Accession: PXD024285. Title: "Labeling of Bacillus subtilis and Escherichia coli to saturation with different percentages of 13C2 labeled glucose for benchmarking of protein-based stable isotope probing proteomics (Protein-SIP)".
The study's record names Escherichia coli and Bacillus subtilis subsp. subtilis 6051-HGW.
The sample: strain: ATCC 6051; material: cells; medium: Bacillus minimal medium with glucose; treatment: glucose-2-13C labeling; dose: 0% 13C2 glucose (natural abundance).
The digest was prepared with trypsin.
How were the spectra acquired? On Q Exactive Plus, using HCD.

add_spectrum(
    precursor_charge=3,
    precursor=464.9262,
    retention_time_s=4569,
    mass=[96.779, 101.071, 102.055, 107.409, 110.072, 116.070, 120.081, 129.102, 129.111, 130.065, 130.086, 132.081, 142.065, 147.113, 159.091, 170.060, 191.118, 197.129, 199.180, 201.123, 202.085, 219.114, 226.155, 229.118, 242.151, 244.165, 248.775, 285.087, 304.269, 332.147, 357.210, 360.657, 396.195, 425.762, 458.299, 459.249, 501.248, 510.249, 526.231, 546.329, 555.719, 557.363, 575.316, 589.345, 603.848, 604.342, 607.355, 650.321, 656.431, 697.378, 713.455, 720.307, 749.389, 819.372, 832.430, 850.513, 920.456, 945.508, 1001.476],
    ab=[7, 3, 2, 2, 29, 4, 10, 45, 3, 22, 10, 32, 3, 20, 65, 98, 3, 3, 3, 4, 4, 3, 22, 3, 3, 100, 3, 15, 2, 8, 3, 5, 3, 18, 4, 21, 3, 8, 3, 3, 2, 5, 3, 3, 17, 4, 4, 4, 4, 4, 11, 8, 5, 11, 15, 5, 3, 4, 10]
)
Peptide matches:
1) WDLQHGVVTIPK (confident)
Chemical formula: C65H101N17O17; Precursor error: +0.5 ppm; Matched intensity: 61%; From protein: Glyoxal reductase (yvgN, O32210)
Annotation: [(244.165, "y(2)"), (159.091, "immonium W"), (129.102, "y(1)-H2O"), (110.072, "immonium H"), (226.155, "y(2)-H2O"), (459.249, "prec-NH3^3"), (147.113, "y(1)"), (425.762, "y(8)^2"), (603.848, "y(11)^2"), (819.372, "b(7)-NH3"), (713.455, "y(7)"), (130.086, "y(1)-NH3"), (720.307, "b(6)-NH3"), (332.147, "b(5)-NH3^2"), (510.249, "b(9)-NH3^2"), (850.513, "y(8)"), (360.657, "b(6)-NH3^2"), (557.363, "y(5)"), (458.299, "y(4)"), (201.123, "internal-VT"), (656.431, "y(6)"), (526.231, "b(4)-NH3"), (357.210, "internal-GVVT"), (546.329, "y(10)^2"), (242.151, "internal-LQ"), (229.118, "internal-DL"), (101.071, "immonium Q"), (575.316, "b(10)^2")]